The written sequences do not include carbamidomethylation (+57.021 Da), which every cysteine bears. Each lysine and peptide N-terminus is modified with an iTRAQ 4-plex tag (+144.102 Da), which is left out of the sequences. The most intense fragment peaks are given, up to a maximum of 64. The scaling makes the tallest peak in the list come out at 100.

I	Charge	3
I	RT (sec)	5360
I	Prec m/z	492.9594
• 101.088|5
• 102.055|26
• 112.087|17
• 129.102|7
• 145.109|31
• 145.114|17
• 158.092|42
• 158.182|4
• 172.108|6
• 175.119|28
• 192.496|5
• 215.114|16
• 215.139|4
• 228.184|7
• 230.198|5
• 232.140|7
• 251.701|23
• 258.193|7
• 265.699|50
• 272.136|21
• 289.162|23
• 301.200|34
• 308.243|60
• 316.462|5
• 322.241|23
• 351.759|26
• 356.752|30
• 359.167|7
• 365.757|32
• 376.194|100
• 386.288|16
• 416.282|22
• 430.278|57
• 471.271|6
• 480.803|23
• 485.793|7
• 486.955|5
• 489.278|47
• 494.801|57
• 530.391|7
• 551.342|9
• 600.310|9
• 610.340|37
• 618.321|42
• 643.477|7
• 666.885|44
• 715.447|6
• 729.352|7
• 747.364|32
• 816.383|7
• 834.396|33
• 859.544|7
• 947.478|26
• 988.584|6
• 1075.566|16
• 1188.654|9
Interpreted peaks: y1 +R = 175.119, y2 +G = 232.140, y3 +G = 289.162, y4 +S = 376.194, y5 +L = 489.278, y6 +E = 618.321, y7 +E = 747.364, y8 +S = 834.396, y9 +L = 947.478, y10++ +K = 610.340, b1 +L = 258.193, b2 +K = 530.391, b2++ = 265.699, b3 +L = 643.477, b3++ = 322.241, b4++ +S = 365.757, b5 +E = 859.544, b5++ = 430.278, b6 +E = 988.584, b6++ = 494.801, b7++ +L = 551.342, y1-NH3 = 158.092, y2-NH3 = 215.114, y3-NH3 = 272.136, y4-NH3 = 359.167, y5-H2O = 471.271, y6-H2O = 600.310, y7-H2O = 729.352, y8-H2O = 816.383, b4-H2O++ = 356.752, b6-H2O++ = 485.793, a1 = 230.198, parent-H2O+++ = 486.955, int(KL) = 386.288, Imm-E = 102.055, Imm-R-NH3 = 112.087, cleaved tag = 145.109
Suggested sequence: LKLSEELSGGR
Match confidence: 0.99
Mods: only the fixed ones | Elemental formula: C58[13C]6H113N17[15N]2O20 | Theoretical neutral mass: 1475.8551 Da | Mass error: +0.8 ppm | Share of listed intensity explained: 73% | Bonds covered: 10 of 10 | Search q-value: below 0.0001 | Measured neutral mass: 1475.856 Da

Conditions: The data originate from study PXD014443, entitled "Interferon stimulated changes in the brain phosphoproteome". Organism(s): Mus musculus. Recorded for this sample: material: primary astrocytes; extract: singly phosphorylated peptides; fraction: 2. Proteins were subjected to digestion with trypsin. MS used: Q Exactive.